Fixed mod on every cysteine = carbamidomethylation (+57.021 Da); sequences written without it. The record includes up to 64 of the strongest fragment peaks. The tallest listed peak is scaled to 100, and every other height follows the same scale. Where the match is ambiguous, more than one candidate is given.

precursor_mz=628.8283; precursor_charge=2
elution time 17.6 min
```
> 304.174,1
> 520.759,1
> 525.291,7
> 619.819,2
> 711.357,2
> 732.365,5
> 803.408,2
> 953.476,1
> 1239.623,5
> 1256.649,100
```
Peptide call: FRELADAHAAR
How sure: good, 90%
Elemental formula: C54H85N19O16 | Share of listed intensity explained: 95% | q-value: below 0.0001 | Protein: Oxacillin resistance-associated protein fmtC (CCNA_02127, A0A0H3C9V2) | Taxon: Caulobacter vibrioides
Annotated peaks: 525.291 [y5] | 711.357 [y7] | 953.476 [y9] | 304.174 [b2] | 732.365 [b6] | 803.408 [b7] | 619.819 [p-H2O 2+] | 1256.649 [p]

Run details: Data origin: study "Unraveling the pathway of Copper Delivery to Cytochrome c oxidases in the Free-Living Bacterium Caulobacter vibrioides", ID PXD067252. The sample analysed here came from Caulobacter vibrioides NA1000. The sample: strain: NA1000; material: whole cells. The digesting enzyme was trypsin. Measured on timsTOF Pro.